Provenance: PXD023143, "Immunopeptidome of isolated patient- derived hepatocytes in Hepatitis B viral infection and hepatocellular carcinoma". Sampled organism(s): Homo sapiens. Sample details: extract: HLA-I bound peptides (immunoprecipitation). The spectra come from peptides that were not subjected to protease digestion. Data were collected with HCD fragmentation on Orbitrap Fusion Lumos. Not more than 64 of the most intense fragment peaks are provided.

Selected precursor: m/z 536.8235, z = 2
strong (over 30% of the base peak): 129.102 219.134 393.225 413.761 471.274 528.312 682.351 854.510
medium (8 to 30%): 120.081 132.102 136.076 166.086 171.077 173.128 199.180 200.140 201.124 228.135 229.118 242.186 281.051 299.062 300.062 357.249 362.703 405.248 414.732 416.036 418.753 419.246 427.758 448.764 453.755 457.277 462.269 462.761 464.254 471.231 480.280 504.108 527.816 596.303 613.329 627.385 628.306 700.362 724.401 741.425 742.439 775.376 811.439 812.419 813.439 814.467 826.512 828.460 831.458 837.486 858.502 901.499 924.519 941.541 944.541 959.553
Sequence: KLKQENLSL
ID confidence: 99%
Competing matches: nothing close
PTMs: none
Calculated mass: 1071.6288 Da
Bond coverage: 6 of 8
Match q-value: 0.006
From protein: Sterol regulatory element-binding protein 1 (SREBF1, P36956)
Protein's organism: Homo sapiens
Order taken from the database: K3-E5
Peak annotations: y1 132.102, int NL-CO 200.140, y2-H2O 201.124, y2 219.134, int NL 228.135, b2 242.186, b6-NH3^2 362.703, b7-H2O^2 418.753, b7-NH3^2 419.246, b7^2 427.758, b8-H2O^2 462.269, b8-NH3^2 462.761, b8^2 471.274, parent-H2O^2 527.816, parent-NH3^2 528.312, b5 627.385, b6-NH3 724.401, b6 741.425, y7-H2O 813.439, a7 826.512, y7 831.458, b7-NH3 837.486, b7 854.510, b8-NH3 924.519, b8 941.541, y8 944.541